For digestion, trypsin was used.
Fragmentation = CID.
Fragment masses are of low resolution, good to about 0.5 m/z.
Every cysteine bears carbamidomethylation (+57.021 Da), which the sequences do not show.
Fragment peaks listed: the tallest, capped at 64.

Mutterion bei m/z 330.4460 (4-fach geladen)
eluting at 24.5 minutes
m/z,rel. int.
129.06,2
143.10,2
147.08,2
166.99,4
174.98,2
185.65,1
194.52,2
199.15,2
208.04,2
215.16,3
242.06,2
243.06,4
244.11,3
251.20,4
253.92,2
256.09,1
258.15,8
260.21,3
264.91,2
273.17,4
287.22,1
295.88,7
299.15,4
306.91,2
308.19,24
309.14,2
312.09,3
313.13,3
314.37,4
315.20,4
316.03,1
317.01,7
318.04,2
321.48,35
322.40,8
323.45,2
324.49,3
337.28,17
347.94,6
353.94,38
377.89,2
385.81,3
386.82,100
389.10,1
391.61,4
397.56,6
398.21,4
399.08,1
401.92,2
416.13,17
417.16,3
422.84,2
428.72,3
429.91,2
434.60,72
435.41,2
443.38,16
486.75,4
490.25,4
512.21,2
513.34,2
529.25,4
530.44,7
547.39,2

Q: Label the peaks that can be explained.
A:
* 337.28 = y5++
* 386.82 = y6++
* 258.15 = y6+++
* 353.94 = y9+++ or b9+++
* 416.13 = y3 or b4-H2O
* 443.38 = y7++ or b8-H2O++

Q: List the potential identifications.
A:
- QMSSLVTRRLK, probability 0.99

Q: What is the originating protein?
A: Dihydrolipoyl dehydrogenase (pdhD, P21880), residues 218 to 228.

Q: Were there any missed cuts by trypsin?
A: Missed cleavages: 2; C-terminal to R8 and R9.